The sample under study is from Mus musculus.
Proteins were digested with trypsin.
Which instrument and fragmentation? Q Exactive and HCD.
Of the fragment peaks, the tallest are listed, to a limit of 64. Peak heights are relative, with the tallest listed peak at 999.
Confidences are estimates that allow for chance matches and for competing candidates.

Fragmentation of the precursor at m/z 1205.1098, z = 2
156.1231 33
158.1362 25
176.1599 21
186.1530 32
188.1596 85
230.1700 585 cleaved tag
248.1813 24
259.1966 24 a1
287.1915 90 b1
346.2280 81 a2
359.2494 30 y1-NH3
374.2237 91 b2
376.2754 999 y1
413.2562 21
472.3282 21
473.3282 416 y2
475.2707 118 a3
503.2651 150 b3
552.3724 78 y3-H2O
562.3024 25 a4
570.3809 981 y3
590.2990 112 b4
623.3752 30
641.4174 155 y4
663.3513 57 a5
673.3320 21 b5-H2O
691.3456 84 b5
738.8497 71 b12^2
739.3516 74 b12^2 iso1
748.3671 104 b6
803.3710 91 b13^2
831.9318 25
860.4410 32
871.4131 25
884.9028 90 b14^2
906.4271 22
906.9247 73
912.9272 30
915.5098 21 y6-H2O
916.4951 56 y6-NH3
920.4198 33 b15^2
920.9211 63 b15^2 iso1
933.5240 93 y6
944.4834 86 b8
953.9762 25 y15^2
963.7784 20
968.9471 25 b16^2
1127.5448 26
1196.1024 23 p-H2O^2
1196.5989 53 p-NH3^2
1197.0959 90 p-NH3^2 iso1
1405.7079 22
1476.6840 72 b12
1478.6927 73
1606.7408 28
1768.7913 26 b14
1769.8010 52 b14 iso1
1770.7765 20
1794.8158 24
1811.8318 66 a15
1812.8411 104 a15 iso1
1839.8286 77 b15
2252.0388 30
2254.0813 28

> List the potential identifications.
(tmt)-GSESTGPVTC(cam)RDEYAPPK(tmt) [0.99]

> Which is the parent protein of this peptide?
Titin (Ttn, A2ASS6), residues 30817 to 30834.